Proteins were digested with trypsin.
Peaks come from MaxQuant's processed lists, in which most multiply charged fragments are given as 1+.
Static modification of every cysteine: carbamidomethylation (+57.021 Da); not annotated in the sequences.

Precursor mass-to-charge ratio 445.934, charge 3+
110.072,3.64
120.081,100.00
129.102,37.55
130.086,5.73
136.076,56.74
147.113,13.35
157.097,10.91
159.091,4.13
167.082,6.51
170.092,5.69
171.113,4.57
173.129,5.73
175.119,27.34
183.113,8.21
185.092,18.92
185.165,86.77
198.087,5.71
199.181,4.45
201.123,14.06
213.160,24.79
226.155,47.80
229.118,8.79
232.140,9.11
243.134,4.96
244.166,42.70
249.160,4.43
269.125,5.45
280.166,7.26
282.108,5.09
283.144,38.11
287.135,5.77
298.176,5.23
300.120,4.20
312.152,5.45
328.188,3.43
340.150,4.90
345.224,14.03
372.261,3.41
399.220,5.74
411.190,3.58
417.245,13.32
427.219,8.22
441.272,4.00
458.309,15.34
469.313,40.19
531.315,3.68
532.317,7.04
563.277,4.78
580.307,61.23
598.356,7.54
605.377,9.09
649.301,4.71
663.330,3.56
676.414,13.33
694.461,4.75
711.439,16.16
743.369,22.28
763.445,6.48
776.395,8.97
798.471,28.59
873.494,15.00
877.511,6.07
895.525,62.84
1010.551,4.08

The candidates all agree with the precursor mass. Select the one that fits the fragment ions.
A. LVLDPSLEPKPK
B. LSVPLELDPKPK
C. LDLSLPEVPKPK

Selected: A, LVLDPSLEPKPK. Count the b and y ions that match: 11 for A, 5 for B and 5 for C.

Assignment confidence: secure
Fragment ions: 129.102 (y1-H2O) | 130.086 (y1-NH3) | 147.113 (y1) | 185.165 (a2) | 213.160 (b2) | 226.155 (y2-H2O) | 244.166 (y2) | 280.166 (int(PSL-H2O)) | 282.108 (int(DPS-H2O)) | 298.176 (int(PSL)) | 300.120 (int(DPS)) | 328.188 (int(VLD)) | 372.261 (y3) | 427.219 (int(PSLE)) | 441.272 (b4) | 469.313 (y4) | 598.356 (y5) | 711.439 (y6) | 798.471 (y7) | 877.511 (y8-H2O) | 895.525 (y8) | 1010.551 (y9)